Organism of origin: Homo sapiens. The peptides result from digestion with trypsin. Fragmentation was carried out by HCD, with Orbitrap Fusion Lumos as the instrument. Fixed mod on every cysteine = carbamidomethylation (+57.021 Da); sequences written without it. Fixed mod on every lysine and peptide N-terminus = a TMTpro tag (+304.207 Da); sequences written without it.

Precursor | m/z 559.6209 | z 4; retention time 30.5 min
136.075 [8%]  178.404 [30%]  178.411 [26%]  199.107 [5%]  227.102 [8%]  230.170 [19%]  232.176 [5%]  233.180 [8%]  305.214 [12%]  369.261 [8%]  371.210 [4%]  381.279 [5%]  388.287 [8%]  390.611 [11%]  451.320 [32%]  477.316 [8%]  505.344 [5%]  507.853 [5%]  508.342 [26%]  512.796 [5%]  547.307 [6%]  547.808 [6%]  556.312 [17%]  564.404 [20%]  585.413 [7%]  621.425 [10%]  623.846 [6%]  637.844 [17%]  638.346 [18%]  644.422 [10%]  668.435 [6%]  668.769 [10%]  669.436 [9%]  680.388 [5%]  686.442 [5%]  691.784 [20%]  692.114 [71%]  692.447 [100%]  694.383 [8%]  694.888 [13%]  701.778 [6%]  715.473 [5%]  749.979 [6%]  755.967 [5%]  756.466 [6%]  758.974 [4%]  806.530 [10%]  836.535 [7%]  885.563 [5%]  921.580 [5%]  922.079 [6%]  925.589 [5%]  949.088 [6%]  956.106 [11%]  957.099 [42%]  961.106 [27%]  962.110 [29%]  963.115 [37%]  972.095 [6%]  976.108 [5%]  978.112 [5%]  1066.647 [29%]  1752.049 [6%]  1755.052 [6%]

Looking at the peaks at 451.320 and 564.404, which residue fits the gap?
Delta = 113.084; match: leucine or isoleucine (L/I) (residue mass 113.084).

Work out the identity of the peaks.
y1 (451.320) | y2 (564.404) | y4 (806.530) | y6 (1066.647) | y7^2+ (749.979) | b1^2+ (369.261) | b2^2+ (585.413) | b2^3+ (390.611) | b4^2+ (715.473) | b4^3+ (477.316) | b6^2+ (836.535) | immonium Y (136.075) | whole tag (305.214)

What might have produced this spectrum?
KKPYLELK
Probability: 0.98
Competing matches: none found